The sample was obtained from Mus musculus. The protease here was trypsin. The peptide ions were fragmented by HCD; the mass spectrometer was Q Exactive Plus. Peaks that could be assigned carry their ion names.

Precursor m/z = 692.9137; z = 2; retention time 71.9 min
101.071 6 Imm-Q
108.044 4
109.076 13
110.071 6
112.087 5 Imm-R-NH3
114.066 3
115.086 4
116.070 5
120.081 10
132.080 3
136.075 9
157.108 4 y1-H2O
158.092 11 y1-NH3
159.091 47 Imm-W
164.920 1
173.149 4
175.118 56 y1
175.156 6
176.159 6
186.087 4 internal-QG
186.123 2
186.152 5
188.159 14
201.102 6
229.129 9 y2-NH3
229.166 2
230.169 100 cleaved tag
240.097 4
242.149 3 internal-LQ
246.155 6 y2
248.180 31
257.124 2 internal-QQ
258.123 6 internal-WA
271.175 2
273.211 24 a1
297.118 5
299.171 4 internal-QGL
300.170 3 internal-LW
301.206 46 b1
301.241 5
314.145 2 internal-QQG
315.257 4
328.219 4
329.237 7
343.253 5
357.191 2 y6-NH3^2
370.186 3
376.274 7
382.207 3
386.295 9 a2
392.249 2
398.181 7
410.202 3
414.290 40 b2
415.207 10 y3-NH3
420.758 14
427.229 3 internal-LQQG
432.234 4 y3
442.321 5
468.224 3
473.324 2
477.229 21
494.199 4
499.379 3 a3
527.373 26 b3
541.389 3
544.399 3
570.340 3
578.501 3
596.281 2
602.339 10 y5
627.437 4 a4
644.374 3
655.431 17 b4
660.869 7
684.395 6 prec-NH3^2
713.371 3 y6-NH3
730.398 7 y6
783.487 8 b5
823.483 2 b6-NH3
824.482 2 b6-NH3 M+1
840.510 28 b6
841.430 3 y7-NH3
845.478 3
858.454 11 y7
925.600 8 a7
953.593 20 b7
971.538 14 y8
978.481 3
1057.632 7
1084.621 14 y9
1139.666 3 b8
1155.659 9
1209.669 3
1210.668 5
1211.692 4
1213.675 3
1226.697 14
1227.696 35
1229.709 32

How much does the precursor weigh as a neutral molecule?
1383.813 Da; that is (m/z − 1.00728) times 2.

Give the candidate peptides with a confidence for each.
[+229.1629]-ALLQQGLWAR
Reliability: secure

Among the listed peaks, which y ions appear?
y1, y2, y3, y5, y6, y7, y8 and y9.

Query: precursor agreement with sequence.
-4.4 ppm, based on a calculated m/z of 692.9168.